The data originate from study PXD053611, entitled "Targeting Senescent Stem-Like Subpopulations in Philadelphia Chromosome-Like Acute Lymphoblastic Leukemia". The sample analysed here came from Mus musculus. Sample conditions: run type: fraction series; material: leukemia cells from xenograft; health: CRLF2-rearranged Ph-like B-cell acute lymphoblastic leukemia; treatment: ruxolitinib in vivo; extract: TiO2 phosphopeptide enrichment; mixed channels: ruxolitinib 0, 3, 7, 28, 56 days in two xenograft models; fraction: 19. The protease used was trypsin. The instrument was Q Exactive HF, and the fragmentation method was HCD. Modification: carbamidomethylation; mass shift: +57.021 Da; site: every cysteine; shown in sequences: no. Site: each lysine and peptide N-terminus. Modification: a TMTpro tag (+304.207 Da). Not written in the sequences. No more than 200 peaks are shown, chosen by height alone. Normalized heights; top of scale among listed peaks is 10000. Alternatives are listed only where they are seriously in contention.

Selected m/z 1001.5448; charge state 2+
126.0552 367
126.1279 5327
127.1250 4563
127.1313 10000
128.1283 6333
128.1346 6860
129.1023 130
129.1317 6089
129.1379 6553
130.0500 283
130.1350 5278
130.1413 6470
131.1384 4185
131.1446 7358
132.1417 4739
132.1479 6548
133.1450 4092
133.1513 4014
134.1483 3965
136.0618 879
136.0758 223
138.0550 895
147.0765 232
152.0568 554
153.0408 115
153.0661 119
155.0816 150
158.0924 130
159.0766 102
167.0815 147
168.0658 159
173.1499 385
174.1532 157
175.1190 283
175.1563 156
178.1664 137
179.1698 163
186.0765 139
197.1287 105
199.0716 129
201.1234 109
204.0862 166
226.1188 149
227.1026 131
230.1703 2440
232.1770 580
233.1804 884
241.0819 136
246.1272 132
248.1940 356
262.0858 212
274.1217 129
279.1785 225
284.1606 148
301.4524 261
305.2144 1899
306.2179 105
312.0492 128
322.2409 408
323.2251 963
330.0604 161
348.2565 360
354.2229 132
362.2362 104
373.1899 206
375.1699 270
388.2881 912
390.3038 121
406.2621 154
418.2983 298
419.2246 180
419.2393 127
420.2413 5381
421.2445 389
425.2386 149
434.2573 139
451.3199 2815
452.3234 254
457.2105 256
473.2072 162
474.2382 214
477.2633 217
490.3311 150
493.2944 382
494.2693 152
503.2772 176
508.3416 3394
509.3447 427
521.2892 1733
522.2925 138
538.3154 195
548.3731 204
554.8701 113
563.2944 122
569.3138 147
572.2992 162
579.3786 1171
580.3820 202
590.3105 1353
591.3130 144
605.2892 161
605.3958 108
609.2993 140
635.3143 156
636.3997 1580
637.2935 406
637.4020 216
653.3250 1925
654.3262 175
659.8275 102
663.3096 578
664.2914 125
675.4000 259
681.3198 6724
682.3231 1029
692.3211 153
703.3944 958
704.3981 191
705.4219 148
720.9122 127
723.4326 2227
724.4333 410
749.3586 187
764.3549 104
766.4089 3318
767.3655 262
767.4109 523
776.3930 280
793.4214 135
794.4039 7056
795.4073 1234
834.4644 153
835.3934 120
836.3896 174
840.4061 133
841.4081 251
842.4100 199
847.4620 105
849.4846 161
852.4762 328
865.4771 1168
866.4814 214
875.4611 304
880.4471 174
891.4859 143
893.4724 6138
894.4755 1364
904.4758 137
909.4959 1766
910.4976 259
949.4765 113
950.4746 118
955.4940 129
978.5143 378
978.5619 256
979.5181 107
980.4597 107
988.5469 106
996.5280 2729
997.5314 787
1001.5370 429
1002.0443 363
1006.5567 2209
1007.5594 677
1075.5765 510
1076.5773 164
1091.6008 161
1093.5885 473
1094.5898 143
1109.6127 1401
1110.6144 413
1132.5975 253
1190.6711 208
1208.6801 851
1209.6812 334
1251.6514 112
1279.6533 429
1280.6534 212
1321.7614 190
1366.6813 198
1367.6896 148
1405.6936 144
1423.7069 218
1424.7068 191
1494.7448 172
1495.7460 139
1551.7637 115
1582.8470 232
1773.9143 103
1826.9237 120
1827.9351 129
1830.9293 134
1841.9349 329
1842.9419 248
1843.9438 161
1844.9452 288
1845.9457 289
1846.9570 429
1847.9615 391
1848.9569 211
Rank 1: DTCIVISGESGAGK
Confidence in the match: very strong
Modified residues: only the fixed ones; Molecular formula: C72[13C]14H146N18[15N]4O29S; Error: +2.6 ppm; Protein: Unconventional myosin-Ig (Myo1g, Q5SUA5); Position in protein: 101-114; Species: Mus musculus; Measured neutral mass: 2001.075 Da; Order not shown by the fragments: none
Annotation: 126.1279 [reporter], 127.1250 [reporter], 127.1313 [reporter], 128.1283 [reporter], 128.1346 [reporter], 129.1317 [reporter], 129.1379 [reporter], 130.1350 [reporter], 130.1413 [reporter], 131.1384 [reporter], 131.1446 [reporter], 132.1417 [reporter], 132.1479 [reporter], 133.1450 [reporter], 133.1513 [reporter], 134.1483 [reporter], 201.1234 [IS internal], 246.1272 [CI-CO internal], 262.0858 [TC internal], 274.1217 [CI internal], 305.2144 [whole tag], 306.2179 [whole tag isotope], 373.1899 [CIV internal], 375.1699 [TCI internal], 420.2413 [b1], 421.2445 [b1 isotope], 451.3199 [y1], 452.3234 [y1 isotope], 474.2382 [TCIV internal], 490.3311 [y2-H2O], 493.2944 [a2], 503.2772 [b2-H2O], 508.3416 [y2], 509.3447 [y2 isotope], 521.2892 [b2], 522.2925 [b2 isotope], 579.3786 [y3], 580.3820 [y3 isotope], 636.3997 [y4], 637.4020 [y4 isotope], 653.3250 [a3], 654.3262 [a3 isotope], 663.3096 [b3-H2O], 681.3198 [b3], 682.3231 [b3 isotope], 705.4219 [y5-H2O], 723.4326 [y5], 724.4333 [y5 isotope], 766.4089 [a4], 767.4109 [a4 isotope], 776.3930 [b4-H2O], 794.4039 [b4], 795.4073 [b4 isotope], 834.4644 [y6-H2O], 852.4762 [y6], 865.4771 [a5], 866.4814 [a5 isotope], 875.4611 [b5-H2O], 891.4859 [y7-H2O], 893.4724 [b5], 894.4755 [b5 isotope], 909.4959 [y7], 910.4976 [y7 isotope], 978.5143 [y8-H2O], 978.5619 [a6], 979.5181 [y8-H2O isotope], 988.5469 [b6-H2O], 996.5280 [y8], 997.5314 [y8 isotope], 1001.5370 [p++], 1002.0443 [p++ isotope], 1006.5567 [b6], 1007.5594 [b6 isotope], 1075.5765 [b7-H2O], 1076.5773 [b7-H2O isotope], 1091.6008 [y9-H2O], 1093.5885 [b7], 1094.5898 [b7 isotope], 1109.6127 [y9], 1110.6144 [y9 isotope], 1132.5975 [b8-H2O], 1190.6711 [y10-H2O], 1208.6801 [y10], 1209.6812 [y10 isotope], 1251.6514 [a9], 1279.6533 [b9], 1280.6534 [b9 isotope], 1321.7614 [y11], 1366.6813 [b10], 1367.6896 [b10 isotope], 1405.6936 [b11-H2O], 1423.7069 [b11], 1424.7068 [b11 isotope], 1494.7448 [b12], 1495.7460 [b12 isotope], 1551.7637 [b13], 1582.8470 [y13]